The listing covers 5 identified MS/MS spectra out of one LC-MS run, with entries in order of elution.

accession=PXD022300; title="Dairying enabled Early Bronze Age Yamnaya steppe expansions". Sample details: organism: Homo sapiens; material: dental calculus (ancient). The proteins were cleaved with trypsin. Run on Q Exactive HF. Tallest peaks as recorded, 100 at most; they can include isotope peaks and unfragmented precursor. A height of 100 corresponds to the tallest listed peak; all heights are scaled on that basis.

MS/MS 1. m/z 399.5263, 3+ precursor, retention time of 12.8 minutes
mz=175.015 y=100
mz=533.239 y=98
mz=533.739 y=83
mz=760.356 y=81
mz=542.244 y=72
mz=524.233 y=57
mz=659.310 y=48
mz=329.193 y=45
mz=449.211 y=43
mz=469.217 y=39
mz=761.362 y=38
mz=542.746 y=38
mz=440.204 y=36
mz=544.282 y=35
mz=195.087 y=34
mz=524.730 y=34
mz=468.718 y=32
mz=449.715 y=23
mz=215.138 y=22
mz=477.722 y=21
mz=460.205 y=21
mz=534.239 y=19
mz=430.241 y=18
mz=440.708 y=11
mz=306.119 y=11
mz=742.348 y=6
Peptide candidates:
  IEGHTDNTGPR (confidence 99%)
Mods: none; Error: -0.9 ppm; Explained intensity: 75%
Peak identities:
533.239: y10-18^2
533.739: y10-18^2 M+1
760.356: y7
542.244: y10^2
659.310: y6
329.193: y3
449.211: y8^2
761.362: y7 M+1
542.746: y10^2 M+1
440.204: y8-18^2
544.282: y5
195.087: int GH
468.718: y9-18^2
449.715: y8^2 M+1
215.138: a2
477.722: y9^2
534.239: y10-18^2 M+2
430.241: y4
440.708: y8-18^2 M+1
742.348: y7-18

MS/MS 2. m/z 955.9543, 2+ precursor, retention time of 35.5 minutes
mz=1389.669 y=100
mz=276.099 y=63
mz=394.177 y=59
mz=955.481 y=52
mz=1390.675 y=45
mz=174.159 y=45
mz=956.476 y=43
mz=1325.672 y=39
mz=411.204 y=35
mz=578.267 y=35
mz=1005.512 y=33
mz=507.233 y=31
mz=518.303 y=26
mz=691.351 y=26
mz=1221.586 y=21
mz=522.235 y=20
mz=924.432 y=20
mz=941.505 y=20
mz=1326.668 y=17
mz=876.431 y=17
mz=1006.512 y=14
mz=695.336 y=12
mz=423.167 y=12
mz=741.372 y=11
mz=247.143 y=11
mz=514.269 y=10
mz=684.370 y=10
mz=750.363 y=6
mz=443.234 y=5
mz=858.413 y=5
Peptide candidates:
  VYMQPASEGTGVIAGGAM(ox)R (confidence 90%)
Mods: oxidation on M18; Error: -4.5 ppm; Explained intensity: 67%
Peak identities:
1389.669: y15
276.099: int GAM(ox)
394.177: b3
1390.675: y15 M+1
1325.672: y15-64
578.267: y6
1005.512: y11
507.233: y5
691.351: y7
1221.586: y13
522.235: b4
941.505: y11-64
1326.668: y15-64 M+1
1006.512: y11 M+1
695.336: y15^2
423.167: int YMQ
514.269: y6-64
750.363: y16-18^2
443.234: y5-64

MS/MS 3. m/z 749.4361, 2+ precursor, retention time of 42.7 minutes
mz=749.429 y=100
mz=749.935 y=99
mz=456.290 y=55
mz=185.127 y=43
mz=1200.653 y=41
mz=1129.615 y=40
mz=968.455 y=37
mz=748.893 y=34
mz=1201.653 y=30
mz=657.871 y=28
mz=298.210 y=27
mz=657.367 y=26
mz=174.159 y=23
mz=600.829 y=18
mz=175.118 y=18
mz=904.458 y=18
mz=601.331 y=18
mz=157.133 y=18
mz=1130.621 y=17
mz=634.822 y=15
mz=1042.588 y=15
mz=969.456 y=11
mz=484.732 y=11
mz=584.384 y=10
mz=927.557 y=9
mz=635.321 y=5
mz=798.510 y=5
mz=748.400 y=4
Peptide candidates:
  ALIASDETLKPALR (confidence 99%)
Mods: none; Error: +0.9 ppm; Explained intensity: 78%
Peak identities:
749.429: parent^2
749.935: parent^2 M+1
456.290: y4
185.127: b2
1200.653: y11
1129.615: y10
1201.653: y11 M+1
657.871: y12^2 M+1
298.210: b3
657.367: y12^2
600.829: y11^2
175.118: y1
601.331: y11^2 M+1
157.133: a2
1130.621: y10 M+1
584.384: y5
927.557: y8
798.510: y7

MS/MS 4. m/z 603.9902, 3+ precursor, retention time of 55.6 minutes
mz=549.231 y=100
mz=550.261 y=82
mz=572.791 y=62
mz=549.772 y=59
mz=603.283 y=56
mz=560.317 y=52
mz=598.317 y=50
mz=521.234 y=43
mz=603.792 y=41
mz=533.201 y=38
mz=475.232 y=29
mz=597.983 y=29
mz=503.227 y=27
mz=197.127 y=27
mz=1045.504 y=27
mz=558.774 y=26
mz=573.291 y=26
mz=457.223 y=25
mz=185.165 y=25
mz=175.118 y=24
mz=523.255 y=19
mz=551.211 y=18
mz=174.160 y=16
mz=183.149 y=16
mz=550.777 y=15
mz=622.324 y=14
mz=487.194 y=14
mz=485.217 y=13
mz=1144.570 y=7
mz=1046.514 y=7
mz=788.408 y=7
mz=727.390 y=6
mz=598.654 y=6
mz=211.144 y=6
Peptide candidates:
  QLDPLVVGAEHYEIAR (confidence 90%)
Mods: none; Error: +3.7 ppm; Explained intensity: 28%
Peak identities:
572.791: y10^2
598.317: parent-18^3 M+1
597.983: parent-18^3
1045.504: y9
573.291: y10^2 M+1
175.118: y1
523.255: y9^2
622.324: y11^2
1144.570: y10
1046.514: y9 M+1
788.408: y6
727.390: y13^2
598.654: parent-18^3 M+2

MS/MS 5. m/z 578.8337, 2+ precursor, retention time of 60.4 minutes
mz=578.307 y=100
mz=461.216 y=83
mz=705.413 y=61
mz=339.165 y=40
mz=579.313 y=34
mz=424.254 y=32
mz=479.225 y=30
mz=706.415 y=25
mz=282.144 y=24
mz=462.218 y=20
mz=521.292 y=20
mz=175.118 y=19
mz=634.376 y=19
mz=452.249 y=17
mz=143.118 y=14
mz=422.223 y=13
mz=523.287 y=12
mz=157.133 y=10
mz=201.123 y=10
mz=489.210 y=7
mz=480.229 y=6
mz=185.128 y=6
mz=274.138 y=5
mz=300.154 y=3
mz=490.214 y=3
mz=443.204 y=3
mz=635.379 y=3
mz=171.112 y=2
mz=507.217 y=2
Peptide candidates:
  (pyro)-QGLGIAIVSTSK (confidence 99%)
Mods: cyclisation to pyroglutamate on the N-terminus; Error: +2.5 ppm; Explained intensity: 48%
Peak identities:
705.413: y7
339.165: b4
424.254: a5
706.415: y7 M+1
282.144: b3
521.292: y5
634.376: y6
452.249: b5
143.118: int GL-28
422.223: y4
523.287: b6
157.133: int IA-28
185.128: int IA
635.379: y6 M+1
171.112: int GL